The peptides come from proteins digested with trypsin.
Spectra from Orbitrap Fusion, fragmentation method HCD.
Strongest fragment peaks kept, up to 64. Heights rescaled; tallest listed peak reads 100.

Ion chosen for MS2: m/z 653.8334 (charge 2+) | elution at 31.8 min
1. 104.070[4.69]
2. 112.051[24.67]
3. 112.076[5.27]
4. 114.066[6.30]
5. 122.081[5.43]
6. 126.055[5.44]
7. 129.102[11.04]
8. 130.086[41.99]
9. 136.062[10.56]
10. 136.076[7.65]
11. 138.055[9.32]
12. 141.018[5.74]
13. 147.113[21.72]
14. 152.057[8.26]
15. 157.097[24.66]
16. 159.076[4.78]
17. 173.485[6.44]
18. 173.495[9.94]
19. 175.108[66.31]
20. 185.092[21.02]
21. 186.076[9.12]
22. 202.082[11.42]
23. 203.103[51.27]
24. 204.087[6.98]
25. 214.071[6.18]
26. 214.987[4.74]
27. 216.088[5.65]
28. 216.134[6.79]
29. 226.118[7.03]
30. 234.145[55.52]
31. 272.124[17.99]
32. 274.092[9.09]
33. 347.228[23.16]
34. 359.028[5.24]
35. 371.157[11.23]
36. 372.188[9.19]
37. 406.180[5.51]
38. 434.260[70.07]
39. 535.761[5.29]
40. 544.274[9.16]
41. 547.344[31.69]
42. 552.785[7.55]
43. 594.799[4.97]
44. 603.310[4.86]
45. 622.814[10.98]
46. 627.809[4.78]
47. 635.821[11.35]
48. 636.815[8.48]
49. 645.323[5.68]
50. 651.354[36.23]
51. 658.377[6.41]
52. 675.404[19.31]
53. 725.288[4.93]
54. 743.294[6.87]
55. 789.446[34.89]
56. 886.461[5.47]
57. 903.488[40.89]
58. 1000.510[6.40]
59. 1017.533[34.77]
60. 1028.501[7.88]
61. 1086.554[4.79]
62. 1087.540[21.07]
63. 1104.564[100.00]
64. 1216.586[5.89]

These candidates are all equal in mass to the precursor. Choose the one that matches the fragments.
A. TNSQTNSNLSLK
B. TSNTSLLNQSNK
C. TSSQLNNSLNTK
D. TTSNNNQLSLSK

TTSNNNQLSLSK, candidate D.

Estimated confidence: 99%
Explained peaks: 1104.564 (y10), 434.260 (y4), 175.108 (a2), 234.145 (y2), 203.103 (b2), 130.086 (y1-NH3), 903.488 (y8), 789.446 (y7), 1017.533 (y9), 547.344 (y5), 347.228 (y3), 147.113 (y1), 1087.540 (y10-NH3), 185.092 (b2-H2O), 675.404 (y6), 272.124 (b3-H2O), 202.082 (int. SN), 129.102 (y1-H2O), 544.274 (y10-NH3²⁺), 552.785 (y10²⁺), 743.294 (b7-NH3), 216.134 (y2-H2O), 658.377 (y6-NH3), 1000.510 (y9-NH3), 645.323 (precursor-NH3²⁺), 886.461 (y8-NH3), 594.799 (y11-NH3²⁺), 603.310 (y11²⁺), 1086.554 (y10-H2O)